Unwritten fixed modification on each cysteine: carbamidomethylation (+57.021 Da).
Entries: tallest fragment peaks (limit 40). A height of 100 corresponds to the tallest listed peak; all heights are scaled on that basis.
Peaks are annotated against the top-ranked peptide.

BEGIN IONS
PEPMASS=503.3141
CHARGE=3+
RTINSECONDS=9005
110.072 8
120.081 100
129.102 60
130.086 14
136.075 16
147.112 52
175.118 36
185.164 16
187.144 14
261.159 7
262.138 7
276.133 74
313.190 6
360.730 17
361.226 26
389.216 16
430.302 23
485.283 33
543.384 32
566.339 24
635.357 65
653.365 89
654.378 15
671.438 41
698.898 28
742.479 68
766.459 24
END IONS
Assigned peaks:
147.112,y1 +K
430.302,y4 +ALV
543.384,y5 +L
671.438,y6 +Q
742.479,y7 +A
566.339,b6
653.365,b7 +S
766.459,b8 +L
129.102,y1-18
130.086,y1-17
635.357,b7-18
Top candidate: LRAPAGSLAQLALVK
Reliability: very strong, 99%
Elemental formula: C68H122N20O18; Calculated mass: 1506.9246 Da; Precursor error: -2.7 ppm; Explained intensity: 54%; Bonds covered: 7 of 14; Protein match: Ubiquinone biosynthesis accessory factor UbiJ (ubiJ, Q88D16); Taxon: Pseudomonas putida; Residues the ladder does not order: L1-G6, A12-V14

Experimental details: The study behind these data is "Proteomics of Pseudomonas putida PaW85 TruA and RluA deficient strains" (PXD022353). The biological source of the sample is Pseudomonas putida KT2440. Proteins were cut into peptides with trypsin. Instrument for these spectra: LTQ Orbitrap XL.